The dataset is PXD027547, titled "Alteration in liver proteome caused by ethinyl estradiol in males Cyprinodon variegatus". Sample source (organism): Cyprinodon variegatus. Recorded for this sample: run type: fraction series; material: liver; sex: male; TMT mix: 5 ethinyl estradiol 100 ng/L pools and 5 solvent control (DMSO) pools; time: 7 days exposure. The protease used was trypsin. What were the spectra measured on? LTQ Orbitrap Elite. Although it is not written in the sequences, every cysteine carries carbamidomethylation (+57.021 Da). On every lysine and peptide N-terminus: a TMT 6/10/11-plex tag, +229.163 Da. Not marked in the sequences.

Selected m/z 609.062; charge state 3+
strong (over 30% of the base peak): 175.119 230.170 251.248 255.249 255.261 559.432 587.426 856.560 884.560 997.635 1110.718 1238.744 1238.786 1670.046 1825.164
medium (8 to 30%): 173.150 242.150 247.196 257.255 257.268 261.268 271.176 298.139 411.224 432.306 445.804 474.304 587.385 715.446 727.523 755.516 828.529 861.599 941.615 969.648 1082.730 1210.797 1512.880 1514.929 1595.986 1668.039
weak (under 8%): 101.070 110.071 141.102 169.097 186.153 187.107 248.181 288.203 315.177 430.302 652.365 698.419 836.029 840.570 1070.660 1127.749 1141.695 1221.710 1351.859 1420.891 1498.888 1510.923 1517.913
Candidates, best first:
* KPAELLQLSVLR (0.99)
Molecular formula: C78[13C]8H151N19[15N]2O21; Theoretical neutral mass: 1824.1602 Da; Bonds covered: 10 of 11; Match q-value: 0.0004
Fragment assignments: {"immonium Q": 101.070, "internal PA-CO": 141.102, "internal PA": 169.097, "y1": 175.119, "internal SV": 187.107, "whole tag": 230.170, "internal LQ": 242.150, "y2-NH3": 271.176, "y2": 288.203, "internal PAE": 298.139, "internal PAEL": 411.224, "y4": 474.304, "a1": 559.432, "y5": 587.385, "b1": 587.426, "internal PAELLQ": 652.365, "y6-NH3": 698.419, "y6": 715.446, "a3": 727.523, "b3": 755.516, "y7": 828.529, "a4": 856.560, "b4": 884.560, "y8": 941.615, "a5": 969.648, "b5": 997.635, "y9": 1070.660, "a6": 1082.730, "b6": 1110.718, "y10": 1141.695, "a7": 1210.797, "y11-NH3": 1221.710, "y11": 1238.744, "b7": 1238.786, "b8": 1351.859, "b9-H2O": 1420.891, "p": 1825.164}